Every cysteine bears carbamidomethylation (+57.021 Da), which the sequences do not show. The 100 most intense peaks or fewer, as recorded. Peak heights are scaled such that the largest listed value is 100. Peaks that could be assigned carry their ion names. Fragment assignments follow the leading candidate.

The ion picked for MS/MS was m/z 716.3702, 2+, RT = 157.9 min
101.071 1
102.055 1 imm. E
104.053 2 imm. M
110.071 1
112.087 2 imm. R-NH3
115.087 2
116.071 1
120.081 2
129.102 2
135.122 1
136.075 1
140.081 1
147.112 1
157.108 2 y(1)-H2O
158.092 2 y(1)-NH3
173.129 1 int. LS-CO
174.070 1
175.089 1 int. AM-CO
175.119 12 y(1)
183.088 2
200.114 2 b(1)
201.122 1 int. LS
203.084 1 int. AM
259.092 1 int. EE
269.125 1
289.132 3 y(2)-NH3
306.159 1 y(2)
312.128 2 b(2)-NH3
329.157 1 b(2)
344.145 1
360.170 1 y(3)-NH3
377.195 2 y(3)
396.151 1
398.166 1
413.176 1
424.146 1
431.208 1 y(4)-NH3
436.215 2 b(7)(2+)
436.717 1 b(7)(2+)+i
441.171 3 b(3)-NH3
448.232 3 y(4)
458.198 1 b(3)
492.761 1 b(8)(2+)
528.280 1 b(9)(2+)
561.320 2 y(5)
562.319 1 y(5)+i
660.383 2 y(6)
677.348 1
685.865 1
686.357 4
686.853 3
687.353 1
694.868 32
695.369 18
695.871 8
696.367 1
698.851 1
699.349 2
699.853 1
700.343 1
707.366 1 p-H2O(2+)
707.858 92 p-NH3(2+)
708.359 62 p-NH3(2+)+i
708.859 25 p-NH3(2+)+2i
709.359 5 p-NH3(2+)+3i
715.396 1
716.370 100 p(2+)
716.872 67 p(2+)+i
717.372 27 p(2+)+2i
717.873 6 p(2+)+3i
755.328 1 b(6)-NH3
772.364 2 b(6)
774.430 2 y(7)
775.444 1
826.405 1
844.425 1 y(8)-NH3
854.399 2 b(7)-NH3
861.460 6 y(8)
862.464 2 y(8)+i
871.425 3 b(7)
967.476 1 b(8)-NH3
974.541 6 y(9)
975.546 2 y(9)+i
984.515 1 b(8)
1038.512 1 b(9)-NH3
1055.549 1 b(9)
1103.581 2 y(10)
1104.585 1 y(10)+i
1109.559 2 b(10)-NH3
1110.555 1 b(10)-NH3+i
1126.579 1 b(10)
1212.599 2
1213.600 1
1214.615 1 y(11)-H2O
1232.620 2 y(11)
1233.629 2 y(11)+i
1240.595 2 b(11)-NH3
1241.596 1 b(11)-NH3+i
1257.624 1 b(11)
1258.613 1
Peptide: (carb)-REELSNVLAAMR [confident]
PTMs: carbamylation on the N-terminus
Mass error: -2.9 ppm
Explained intensity: 83%
Source protein: Large ribosomal subunit protein eL36 (RPL36, Q9Y3U8)
Protein positions: 87-98
Taxon: Homo sapiens
Order not shown by the fragments: none

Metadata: Sample organism: Homo sapiens. The peptides result from digestion with trypsin. Fragmentation by HCD.